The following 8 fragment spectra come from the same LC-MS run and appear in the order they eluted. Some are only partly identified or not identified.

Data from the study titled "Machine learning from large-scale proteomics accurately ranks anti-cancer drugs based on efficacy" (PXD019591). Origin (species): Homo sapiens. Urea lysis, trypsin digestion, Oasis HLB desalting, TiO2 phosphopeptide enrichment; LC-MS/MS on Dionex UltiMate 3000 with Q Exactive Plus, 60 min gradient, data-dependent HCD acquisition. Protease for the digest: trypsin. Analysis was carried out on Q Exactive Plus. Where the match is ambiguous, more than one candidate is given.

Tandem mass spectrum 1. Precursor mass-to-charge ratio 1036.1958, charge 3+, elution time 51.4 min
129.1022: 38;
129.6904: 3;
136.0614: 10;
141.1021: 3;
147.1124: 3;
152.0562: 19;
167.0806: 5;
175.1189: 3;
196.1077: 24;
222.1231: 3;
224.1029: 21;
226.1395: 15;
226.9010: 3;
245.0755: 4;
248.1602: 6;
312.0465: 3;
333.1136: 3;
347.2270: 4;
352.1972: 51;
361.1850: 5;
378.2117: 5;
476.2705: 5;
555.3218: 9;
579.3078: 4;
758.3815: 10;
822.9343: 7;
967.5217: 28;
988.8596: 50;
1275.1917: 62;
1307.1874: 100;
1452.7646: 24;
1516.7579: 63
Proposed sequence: TS(ph)PKPAVVETVTTAKPQQIQALM(ox)DEVTK
Reliability: likely, 70%
Competing matches: T(ph)SPKPAVVETVTTAKPQQIQALM(ox)DEVTK, unlikely, 20%
Localization is not certain.
Neutral mass: 3105.566 Da
Peak assignments under the best match:
129.1022: 38 = y1-H2O+;
129.6904: 3 = unassigned;
136.0614: 10 = unassigned;
141.1021: 3 = unassigned;
147.1124: 3 = y1+;
152.0562: 19 = unassigned;
167.0806: 5 = unassigned;
175.1189: 3 = unassigned;
196.1077: 24 = unassigned;
222.1231: 3 = unassigned;
224.1029: 21 = unassigned;
226.1395: 15 = unassigned;
226.9010: 3 = unassigned;
245.0755: 4 = unassigned;
248.1602: 6 = y2+;
312.0465: 3 = unassigned;
333.1136: 3 = unassigned;
347.2270: 4 = y3+;
352.1972: 51 = unassigned;
361.1850: 5 = unassigned;
378.2117: 5 = unassigned;
476.2705: 5 = y4+;
555.3218: 9 = unassigned;
579.3078: 4 = unassigned;
758.3815: 10 = unassigned;
822.9343: 7 = y14++;
967.5217: 28 = unassigned;
988.8596: 50 = unassigned;
1275.1917: 62 = y24-CH4SO++;
1307.1874: 100 = y24++;
1452.7646: 24 = y13-CH4SO+;
1516.7579: 63 = y13+

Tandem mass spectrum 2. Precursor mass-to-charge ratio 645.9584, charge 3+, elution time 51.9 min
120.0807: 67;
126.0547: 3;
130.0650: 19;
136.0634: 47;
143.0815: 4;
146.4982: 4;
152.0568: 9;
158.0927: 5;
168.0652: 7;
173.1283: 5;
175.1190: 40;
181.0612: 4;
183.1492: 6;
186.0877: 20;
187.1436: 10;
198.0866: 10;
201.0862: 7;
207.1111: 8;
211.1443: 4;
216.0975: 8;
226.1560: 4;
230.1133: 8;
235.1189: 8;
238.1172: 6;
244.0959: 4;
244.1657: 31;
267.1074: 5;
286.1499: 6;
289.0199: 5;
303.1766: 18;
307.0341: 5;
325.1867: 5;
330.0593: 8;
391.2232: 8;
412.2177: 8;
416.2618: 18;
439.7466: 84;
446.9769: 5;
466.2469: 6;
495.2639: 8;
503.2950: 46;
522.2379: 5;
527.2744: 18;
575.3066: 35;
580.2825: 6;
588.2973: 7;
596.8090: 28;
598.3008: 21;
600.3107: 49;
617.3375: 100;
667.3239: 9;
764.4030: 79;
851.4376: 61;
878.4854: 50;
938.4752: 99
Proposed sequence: LTQS(ph)WSSQSSFNSLQR
Reliability: unlikely, 30%
Competing matches: LT(ph)QSWSSQSSFNSLQR, unlikely, 30%; LTQSWSS(ph)QSSFNSLQR, unlikely, 20%; LTQSWS(ph)SQSSFNSLQR, unlikely, 20%
Localization is not certain.
Neutral mass: 1934.853 Da
Peak assignments under the best match:
120.0807: 67 = F immonium;
126.0547: 3 = unassigned;
130.0650: 19 = unassigned;
136.0634: 47 = unassigned;
143.0815: 4 = unassigned;
146.4982: 4 = unassigned;
152.0568: 9 = unassigned;
158.0927: 5 = y1-NH3+;
168.0652: 7 = unassigned;
173.1283: 5 = unassigned;
175.1190: 40 = y1+;
181.0612: 4 = unassigned;
183.1492: 6 = unassigned;
186.0877: 20 = unassigned;
187.1436: 10 = a2+;
198.0866: 10 = internal-SQ-H2O;
201.0862: 7 = unassigned;
207.1111: 8 = unassigned;
211.1443: 4 = unassigned;
216.0975: 8 = internal-SQ;
226.1560: 4 = unassigned;
230.1133: 8 = internal-TQ;
235.1189: 8 = unassigned;
238.1172: 6 = unassigned;
244.0959: 4 = unassigned;
244.1657: 31 = unassigned;
267.1074: 5 = unassigned;
286.1499: 6 = y2-NH3+;
289.0199: 5 = unassigned;
303.1766: 18 = y2+;
307.0341: 5 = unassigned;
325.1867: 5 = b3-H2O+;
330.0593: 8 = unassigned;
391.2232: 8 = unassigned;
412.2177: 8 = b4-H3PO4+;
416.2618: 18 = y3+;
439.7466: 84 = unassigned;
446.9769: 5 = unassigned;
466.2469: 6 = unassigned;
495.2639: 8 = unassigned;
503.2950: 46 = y4+;
522.2379: 5 = unassigned;
527.2744: 18 = unassigned;
575.3066: 35 = unassigned;
580.2825: 6 = unassigned;
588.2973: 7 = unassigned;
596.8090: 28 = unassigned;
598.3008: 21 = b5-H3PO4+;
600.3107: 49 = y5-NH3+;
617.3375: 100 = y5+;
667.3239: 9 = unassigned;
764.4030: 79 = y6+;
851.4376: 61 = y7+;
878.4854: 50 = unassigned;
938.4752: 99 = y8+

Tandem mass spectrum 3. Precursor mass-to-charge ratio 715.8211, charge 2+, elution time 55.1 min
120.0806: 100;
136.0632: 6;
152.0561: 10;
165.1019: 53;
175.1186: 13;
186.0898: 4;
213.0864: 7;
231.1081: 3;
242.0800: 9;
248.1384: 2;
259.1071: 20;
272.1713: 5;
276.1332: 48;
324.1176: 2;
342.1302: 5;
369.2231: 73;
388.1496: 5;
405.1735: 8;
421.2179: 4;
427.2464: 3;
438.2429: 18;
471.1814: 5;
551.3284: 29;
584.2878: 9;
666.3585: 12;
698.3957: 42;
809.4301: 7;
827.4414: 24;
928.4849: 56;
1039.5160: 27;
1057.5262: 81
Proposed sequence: FQETEFLS(ph)PPR
Reliability: confident, 99%
Competing matches: none in contention
Neutral mass: 1429.628 Da
Peak assignments:
120.0806: 100 = F immonium;
136.0632: 6 = unassigned;
152.0561: 10 = unassigned;
165.1019: 53 = unassigned;
175.1186: 13 = y1+;
186.0898: 4 = unassigned;
213.0864: 7 = unassigned;
231.1081: 3 = unassigned;
242.0800: 9 = unassigned;
248.1384: 2 = a2+;
259.1071: 20 = b2-NH3+;
272.1713: 5 = y2+;
276.1332: 48 = b2+;
324.1176: 2 = unassigned;
342.1302: 5 = unassigned;
369.2231: 73 = y3+;
388.1496: 5 = b3-NH3+;
405.1735: 8 = b3+;
421.2179: 4 = unassigned;
427.2464: 3 = unassigned;
438.2429: 18 = y4-H3PO4+;
471.1814: 5 = unassigned;
551.3284: 29 = y5-H3PO4+;
584.2878: 9 = unassigned;
666.3585: 12 = unassigned;
698.3957: 42 = y6-H3PO4+;
809.4301: 7 = unassigned;
827.4414: 24 = y7-H3PO4+;
928.4849: 56 = y8-H3PO4+;
1039.5160: 27 = unassigned;
1057.5262: 81 = y9-H3PO4+

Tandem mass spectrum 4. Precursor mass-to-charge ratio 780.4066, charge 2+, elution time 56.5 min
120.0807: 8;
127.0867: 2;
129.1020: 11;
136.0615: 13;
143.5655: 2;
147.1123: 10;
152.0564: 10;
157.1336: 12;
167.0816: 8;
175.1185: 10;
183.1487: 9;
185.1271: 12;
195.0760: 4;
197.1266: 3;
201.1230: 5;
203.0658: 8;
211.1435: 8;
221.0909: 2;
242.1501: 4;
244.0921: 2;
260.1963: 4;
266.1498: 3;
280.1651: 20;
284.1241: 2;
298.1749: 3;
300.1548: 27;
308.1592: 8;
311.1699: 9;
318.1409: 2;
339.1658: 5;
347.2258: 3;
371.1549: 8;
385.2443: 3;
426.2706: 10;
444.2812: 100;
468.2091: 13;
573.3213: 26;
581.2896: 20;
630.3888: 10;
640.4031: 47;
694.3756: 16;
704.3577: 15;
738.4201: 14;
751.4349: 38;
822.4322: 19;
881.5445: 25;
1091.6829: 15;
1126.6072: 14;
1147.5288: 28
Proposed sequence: SDVS(ph)PIIQPVPSIK
Reliability: confident, 99%
Competing matches: none in contention
Neutral mass: 1558.799 Da
Peak assignments:
120.0807: 8 = unassigned;
127.0867: 2 = unassigned;
129.1020: 11 = y1-H2O+;
136.0615: 13 = unassigned;
143.5655: 2 = unassigned;
147.1123: 10 = y1+;
152.0564: 10 = unassigned;
157.1336: 12 = unassigned;
167.0816: 8 = unassigned;
175.1185: 10 = unassigned;
183.1487: 9 = internal-PI-CO;
185.1271: 12 = unassigned;
195.0760: 4 = unassigned;
197.1266: 3 = internal-PV;
201.1230: 5 = internal-SI;
203.0658: 8 = b2+;
211.1435: 8 = internal-PI;
221.0909: 2 = unassigned;
242.1501: 4 = internal-IQ;
244.0921: 2 = unassigned;
260.1963: 4 = y2+;
266.1498: 3 = unassigned;
280.1651: 20 = internal-PSI-H2O;
284.1241: 2 = b3-H2O+;
298.1749: 3 = internal-PSI;
300.1548: 27 = unassigned;
308.1592: 8 = unassigned;
311.1699: 9 = unassigned;
318.1409: 2 = unassigned;
339.1658: 5 = unassigned;
347.2258: 3 = y3+;
371.1549: 8 = b4-H3PO4+;
385.2443: 3 = unassigned;
426.2706: 10 = y4-H2O+;
444.2812: 100 = y4+;
468.2091: 13 = b5-H3PO4+;
573.3213: 26 = unassigned;
581.2896: 20 = b6-H3PO4+;
630.3888: 10 = y12-H3PO4++;
640.4031: 47 = y6+;
694.3756: 16 = b7-H3PO4+;
704.3577: 15 = unassigned;
738.4201: 14 = unassigned;
751.4349: 38 = y7-NH3+;
822.4322: 19 = b8-H3PO4+;
881.5445: 25 = y8+;
1091.6829: 15 = y10+;
1126.6072: 14 = unassigned;
1147.5288: 28 = unassigned

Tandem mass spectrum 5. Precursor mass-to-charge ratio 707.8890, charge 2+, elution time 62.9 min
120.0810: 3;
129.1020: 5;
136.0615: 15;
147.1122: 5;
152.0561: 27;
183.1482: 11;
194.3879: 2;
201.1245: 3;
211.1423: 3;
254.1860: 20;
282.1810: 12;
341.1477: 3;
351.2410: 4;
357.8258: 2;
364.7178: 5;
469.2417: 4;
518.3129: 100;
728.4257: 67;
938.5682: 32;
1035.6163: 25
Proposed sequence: VS(ph)LPPIPAVSNIK
Reliability: probable, 90%
Competing matches: none in contention
Neutral mass: 1413.763 Da
Peak assignments:
120.0810: 3 = unassigned;
129.1020: 5 = y1-H2O+;
136.0615: 15 = unassigned;
147.1122: 5 = y1+;
152.0561: 27 = unassigned;
183.1482: 11 = internal-LP-CO;
194.3879: 2 = unassigned;
201.1245: 3 = unassigned;
211.1423: 3 = internal-LP;
254.1860: 20 = unassigned;
282.1810: 12 = b3-H3PO4+;
341.1477: 3 = unassigned;
351.2410: 4 = unassigned;
357.8258: 2 = unassigned;
364.7178: 5 = y7++;
469.2417: 4 = internal-PAVSN;
518.3129: 100 = y10++;
728.4257: 67 = y7+;
938.5682: 32 = y9+;
1035.6163: 25 = y10+

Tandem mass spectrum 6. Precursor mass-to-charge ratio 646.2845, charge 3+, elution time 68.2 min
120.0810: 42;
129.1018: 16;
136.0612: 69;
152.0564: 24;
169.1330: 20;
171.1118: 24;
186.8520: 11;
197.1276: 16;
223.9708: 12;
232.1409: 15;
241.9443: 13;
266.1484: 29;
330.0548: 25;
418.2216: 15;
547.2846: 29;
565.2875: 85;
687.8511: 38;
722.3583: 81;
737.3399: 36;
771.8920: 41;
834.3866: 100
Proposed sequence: TPVS(ph)PVKFS(ph)PGDFWGR
Reliability: possible, 45%
Competing matches: T(ph)PVSPVKFS(ph)PGDFWGR, possible, 40%; something else, unlikely, 15%
Localization is not certain.
Neutral mass: 1935.832 Da
Peak assignments under the best match:
120.0810: 42 = F immonium;
129.1018: 16 = unassigned;
136.0612: 69 = unassigned;
152.0564: 24 = unassigned;
169.1330: 20 = internal-PV-CO;
171.1118: 24 = a2+;
186.8520: 11 = unassigned;
197.1276: 16 = internal-PV;
223.9708: 12 = unassigned;
232.1409: 15 = y2+;
241.9443: 13 = unassigned;
266.1484: 29 = unassigned;
330.0548: 25 = unassigned;
418.2216: 15 = y3+;
547.2846: 29 = unassigned;
565.2875: 85 = y4+;
687.8511: 38 = y12-H3PO4++;
722.3583: 81 = unassigned;
737.3399: 36 = y6+;
771.8920: 41 = unassigned;
834.3866: 100 = y7+

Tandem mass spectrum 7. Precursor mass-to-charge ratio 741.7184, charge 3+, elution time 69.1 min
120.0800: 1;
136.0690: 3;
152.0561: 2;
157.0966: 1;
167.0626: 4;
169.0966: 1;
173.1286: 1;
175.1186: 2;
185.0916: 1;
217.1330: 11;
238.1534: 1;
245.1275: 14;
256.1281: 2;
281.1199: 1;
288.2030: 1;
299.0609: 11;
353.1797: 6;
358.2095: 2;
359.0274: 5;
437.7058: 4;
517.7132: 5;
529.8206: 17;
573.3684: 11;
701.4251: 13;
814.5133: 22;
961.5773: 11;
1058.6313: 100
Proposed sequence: QKSEEPS(ph)VSIPFLQTALLR
Reliability: unlikely, 35%
Competing matches: QKSEEPSVS(ph)IPFLQTALLR, unlikely, 30%; QKS(ph)EEPSVSIPFLQTALLR, unlikely, 25%
Localization is not certain.
Neutral mass: 2222.133 Da
Peak assignments under the best match:
120.0800: 1 = b2-H2O++;
136.0690: 3 = unassigned;
152.0561: 2 = unassigned;
157.0966: 1 = unassigned;
167.0626: 4 = unassigned;
169.0966: 1 = unassigned;
173.1286: 1 = unassigned;
175.1186: 2 = y1+;
185.0916: 1 = unassigned;
217.1330: 11 = internal-PF-CO;
238.1534: 1 = unassigned;
245.1275: 14 = internal-PF;
256.1281: 2 = unassigned;
281.1199: 1 = unassigned;
288.2030: 1 = y2+;
299.0609: 11 = unassigned;
353.1797: 6 = unassigned;
358.2095: 2 = internal-IPF;
359.0274: 5 = unassigned;
437.7058: 4 = unassigned;
517.7132: 5 = b9-H2O++;
529.8206: 17 = y9++;
573.3684: 11 = y5+;
701.4251: 13 = y6+;
814.5133: 22 = y7+;
961.5773: 11 = y8+;
1058.6313: 100 = y9+

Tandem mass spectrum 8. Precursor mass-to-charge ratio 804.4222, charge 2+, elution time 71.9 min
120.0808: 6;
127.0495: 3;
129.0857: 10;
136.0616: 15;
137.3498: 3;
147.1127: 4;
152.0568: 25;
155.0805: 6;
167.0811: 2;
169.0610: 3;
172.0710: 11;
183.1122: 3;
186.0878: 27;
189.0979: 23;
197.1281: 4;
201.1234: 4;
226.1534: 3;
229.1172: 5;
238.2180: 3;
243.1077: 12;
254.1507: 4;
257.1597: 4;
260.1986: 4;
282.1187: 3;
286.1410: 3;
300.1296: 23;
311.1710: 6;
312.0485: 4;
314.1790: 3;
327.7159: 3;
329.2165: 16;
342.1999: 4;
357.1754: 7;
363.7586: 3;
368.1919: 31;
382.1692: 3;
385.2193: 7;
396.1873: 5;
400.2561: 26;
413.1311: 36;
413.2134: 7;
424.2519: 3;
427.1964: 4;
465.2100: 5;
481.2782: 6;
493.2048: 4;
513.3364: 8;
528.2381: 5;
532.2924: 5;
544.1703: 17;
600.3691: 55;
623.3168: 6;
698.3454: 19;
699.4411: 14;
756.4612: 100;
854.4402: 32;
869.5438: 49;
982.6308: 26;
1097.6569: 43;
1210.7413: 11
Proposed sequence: GGGQLDLLGVSLAS(ph)LK
Reliability: confident, 99%
Competing matches: none in contention
Neutral mass: 1606.830 Da
Peak assignments:
120.0808: 6 = unassigned;
127.0495: 3 = unassigned;
129.0857: 10 = unassigned;
136.0616: 15 = unassigned;
137.3498: 3 = unassigned;
147.1127: 4 = y1+;
152.0568: 25 = unassigned;
155.0805: 6 = unassigned;
167.0811: 2 = unassigned;
169.0610: 3 = unassigned;
172.0710: 11 = b3+;
183.1122: 3 = internal-SL-H2O;
186.0878: 27 = internal-GQ;
189.0979: 23 = unassigned;
197.1281: 4 = unassigned;
201.1234: 4 = internal-SL;
226.1534: 3 = unassigned;
229.1172: 5 = internal-LD;
238.2180: 3 = unassigned;
243.1077: 12 = internal-GGQ;
254.1507: 4 = unassigned;
257.1597: 4 = unassigned;
260.1986: 4 = y2+;
282.1187: 3 = b4-H2O+;
286.1410: 3 = unassigned;
300.1296: 23 = b4+;
311.1710: 6 = unassigned;
312.0485: 4 = unassigned;
314.1790: 3 = unassigned;
327.7159: 3 = unassigned;
329.2165: 16 = y3-H3PO4+;
342.1999: 4 = internal-LDL;
357.1754: 7 = internal-QLD;
363.7586: 3 = unassigned;
368.1919: 31 = unassigned;
382.1692: 3 = unassigned;
385.2193: 7 = a5+;
396.1873: 5 = b5-NH3+;
400.2561: 26 = y4-H3PO4+;
413.1311: 36 = unassigned;
413.2134: 7 = b5+;
424.2519: 3 = unassigned;
427.1964: 4 = y3+;
465.2100: 5 = internal-LAS(ph)L;
481.2782: 6 = unassigned;
493.2048: 4 = unassigned;
513.3364: 8 = y5-H3PO4+;
528.2381: 5 = b6+;
532.2924: 5 = y10-NH3++;
544.1703: 17 = unassigned;
600.3691: 55 = y6-H3PO4+;
623.3168: 6 = b7-H2O+;
698.3454: 19 = y6+;
699.4411: 14 = y7-H3PO4+;
756.4612: 100 = y8-H3PO4+;
854.4402: 32 = y8+;
869.5438: 49 = y9-H3PO4+;
982.6308: 26 = y10-H3PO4+;
1097.6569: 43 = y11-H3PO4+;
1210.7413: 11 = y12-H3PO4+